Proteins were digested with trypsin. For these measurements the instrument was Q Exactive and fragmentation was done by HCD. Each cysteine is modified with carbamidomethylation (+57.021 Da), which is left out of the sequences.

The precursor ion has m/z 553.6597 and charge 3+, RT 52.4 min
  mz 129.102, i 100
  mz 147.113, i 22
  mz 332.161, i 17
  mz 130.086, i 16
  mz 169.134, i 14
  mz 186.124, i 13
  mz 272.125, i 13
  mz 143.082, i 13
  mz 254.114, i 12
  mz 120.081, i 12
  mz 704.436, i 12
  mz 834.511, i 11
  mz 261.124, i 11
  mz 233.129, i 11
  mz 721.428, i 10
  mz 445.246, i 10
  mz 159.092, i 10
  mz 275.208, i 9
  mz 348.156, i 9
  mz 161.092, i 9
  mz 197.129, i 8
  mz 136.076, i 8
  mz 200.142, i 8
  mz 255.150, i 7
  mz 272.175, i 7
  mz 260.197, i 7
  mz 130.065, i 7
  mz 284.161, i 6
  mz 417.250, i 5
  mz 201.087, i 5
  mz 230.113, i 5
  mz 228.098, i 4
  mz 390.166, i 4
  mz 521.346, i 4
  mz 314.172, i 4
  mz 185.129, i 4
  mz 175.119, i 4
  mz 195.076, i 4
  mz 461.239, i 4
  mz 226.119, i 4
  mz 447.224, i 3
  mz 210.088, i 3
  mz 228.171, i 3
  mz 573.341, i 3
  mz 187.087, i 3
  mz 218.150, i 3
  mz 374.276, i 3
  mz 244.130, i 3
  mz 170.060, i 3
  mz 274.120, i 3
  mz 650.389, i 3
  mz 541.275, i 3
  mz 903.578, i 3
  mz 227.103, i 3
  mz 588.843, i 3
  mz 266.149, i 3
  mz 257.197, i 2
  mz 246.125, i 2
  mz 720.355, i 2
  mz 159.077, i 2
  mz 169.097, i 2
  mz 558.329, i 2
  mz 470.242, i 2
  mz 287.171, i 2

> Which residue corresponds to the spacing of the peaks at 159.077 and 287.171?
Spacing 128.094 -> lysine (K), residue mass 128.095.

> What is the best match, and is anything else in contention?
TGKPVSWAKPYAIIK
Certainty: 0.99

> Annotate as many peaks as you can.
y1-H2O 129.102; y1-NH3 130.086; imm(Y) 136.076; y1 147.113; b2 159.077; imm(W) 159.092; y2 260.197; b3 287.171; y10²⁺ 588.843; y6 704.436

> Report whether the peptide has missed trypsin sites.
Count: 0.